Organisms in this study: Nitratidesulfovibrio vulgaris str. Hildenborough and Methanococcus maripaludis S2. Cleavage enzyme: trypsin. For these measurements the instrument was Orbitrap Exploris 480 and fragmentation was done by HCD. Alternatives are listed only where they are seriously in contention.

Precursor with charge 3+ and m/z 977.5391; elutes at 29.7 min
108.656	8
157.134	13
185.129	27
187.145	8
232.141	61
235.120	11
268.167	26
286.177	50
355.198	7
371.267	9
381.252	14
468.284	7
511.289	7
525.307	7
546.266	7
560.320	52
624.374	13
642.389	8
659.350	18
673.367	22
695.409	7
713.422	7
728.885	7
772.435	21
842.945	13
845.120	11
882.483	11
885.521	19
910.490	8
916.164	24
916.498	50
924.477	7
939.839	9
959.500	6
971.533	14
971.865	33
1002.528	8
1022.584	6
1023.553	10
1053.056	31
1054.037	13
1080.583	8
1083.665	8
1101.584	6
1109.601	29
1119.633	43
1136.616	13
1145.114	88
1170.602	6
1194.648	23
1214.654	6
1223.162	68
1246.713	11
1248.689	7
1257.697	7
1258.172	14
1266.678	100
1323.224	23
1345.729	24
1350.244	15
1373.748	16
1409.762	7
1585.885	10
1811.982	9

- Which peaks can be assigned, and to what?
  232.141 is y2 +GR; 546.266 is y5 +QAD; 659.350 is y6 +L; 772.435 is y7 +I; 885.521 is y8 +L; 1022.584 is y9 +H; 1119.633 is y10 +P; 560.320 is y10^2+; 1248.689 is y11 +E; 1345.729 is y12 +P; 673.367 is y12^2+; 842.945 is y15^2+ +PNQ; 924.477 is y16^2+ +Y; 1002.528 is y17^2+ +R; 1053.056 is y18^2+ +T; 1109.601 is y19^2+ +I; 1145.114 is y20^2+ +A; 1194.648 is y21^2+ +V; 1223.162 is y22^2+ +G; 1266.678 is y23^2+ +S; 1323.224 is y24^2+ +L; 882.483 is y24^3+; 1373.748 is y25^2+ +T; 916.164 is y25^3+; 939.839 is y26^3+ +A; 185.129 is b2 +LA; 286.177 is b3 +T; 642.389 is b7; 713.422 is b8 +A; 1083.665 is b11 +ITR; 1246.713 is b12 +Y; 1585.885 is b15 +PNQ; 1811.982 is b17 +PE; 1023.553 is b19^2+ +PH; 1350.244 is b25^2+; 728.885 is y13-17^2+; 1214.654 is y22-17^2+; 1258.172 is y23-17^2+; 268.167 is b3-18; 381.252 is b4-18; 468.284 is b5-18; 525.307 is b6-18; 624.374 is b7-18; 695.409 is b8-18; 157.134 is a2; 971.533 is prec-18^3+; 971.865 is prec-17^3+; 235.120 is PH internal; 916.498 is y25^3+ isotope

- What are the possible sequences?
  LATLSGVAITRYPNQPEPHLILQADGR, confident